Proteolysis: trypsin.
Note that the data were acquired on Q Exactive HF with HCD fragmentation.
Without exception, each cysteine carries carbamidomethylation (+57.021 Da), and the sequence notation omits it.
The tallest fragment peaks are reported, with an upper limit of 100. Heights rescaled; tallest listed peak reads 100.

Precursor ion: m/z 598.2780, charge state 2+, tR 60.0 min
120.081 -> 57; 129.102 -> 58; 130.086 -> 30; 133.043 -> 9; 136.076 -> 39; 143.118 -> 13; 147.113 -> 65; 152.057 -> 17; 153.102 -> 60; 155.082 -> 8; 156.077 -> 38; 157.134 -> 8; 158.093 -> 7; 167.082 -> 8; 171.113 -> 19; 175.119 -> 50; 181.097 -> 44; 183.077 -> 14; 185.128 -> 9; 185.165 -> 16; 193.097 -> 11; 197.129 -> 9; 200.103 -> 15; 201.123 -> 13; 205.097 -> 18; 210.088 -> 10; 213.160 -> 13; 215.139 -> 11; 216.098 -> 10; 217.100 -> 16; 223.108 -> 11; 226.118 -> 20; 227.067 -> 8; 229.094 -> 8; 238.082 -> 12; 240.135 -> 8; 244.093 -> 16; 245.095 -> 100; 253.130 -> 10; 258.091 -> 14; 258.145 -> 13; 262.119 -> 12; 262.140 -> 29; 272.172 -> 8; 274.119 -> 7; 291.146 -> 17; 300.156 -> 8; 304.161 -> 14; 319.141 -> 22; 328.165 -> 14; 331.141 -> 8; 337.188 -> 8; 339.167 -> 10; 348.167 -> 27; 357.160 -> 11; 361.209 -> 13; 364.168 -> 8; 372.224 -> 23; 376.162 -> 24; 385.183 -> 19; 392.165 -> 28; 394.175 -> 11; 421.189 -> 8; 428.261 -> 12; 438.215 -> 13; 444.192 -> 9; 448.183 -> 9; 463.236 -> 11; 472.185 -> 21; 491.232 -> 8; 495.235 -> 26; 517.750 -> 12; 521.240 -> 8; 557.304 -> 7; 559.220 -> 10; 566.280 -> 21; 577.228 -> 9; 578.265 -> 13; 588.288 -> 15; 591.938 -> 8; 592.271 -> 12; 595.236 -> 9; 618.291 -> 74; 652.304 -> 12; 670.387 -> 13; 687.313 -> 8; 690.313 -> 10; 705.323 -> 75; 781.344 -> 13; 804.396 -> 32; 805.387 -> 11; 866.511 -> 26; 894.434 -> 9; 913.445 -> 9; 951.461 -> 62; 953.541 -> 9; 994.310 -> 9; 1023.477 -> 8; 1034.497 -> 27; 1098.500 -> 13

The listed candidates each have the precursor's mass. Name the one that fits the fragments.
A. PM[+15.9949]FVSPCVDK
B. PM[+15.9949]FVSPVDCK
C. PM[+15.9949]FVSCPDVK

A = PM[+15.9949]FVSPCVDK. The matched b and y ions number 13 for A, 11 for B and 11 for C.

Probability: 99%
Annotated peaks: Imm-F (120.081) | y1-H2O (129.102) | y1-NH3 (130.086) | Imm-C(cam) (133.043) | y1 (147.113) | b2-CH4SO (181.097) | a2 (217.100) | b2 (245.095) | y2 (262.140) | b3-CH4SO (328.165) | int(PCV) (357.160) | y3 (361.209) | a3 (364.168) | b3 (392.165) | int(VSPC) (444.192) | a4 (463.236) | int(PCVD) (472.185) | b4 (491.232) | y4 (521.240) | precursor-CH4SO^2+ (566.280) | b5 (578.265) | y5 (618.291) | y6-H2O (687.313) | y6 (705.323) | y7 (804.396) | y8 (951.461) | y9-CH4SO (1034.497) | y9 (1098.500)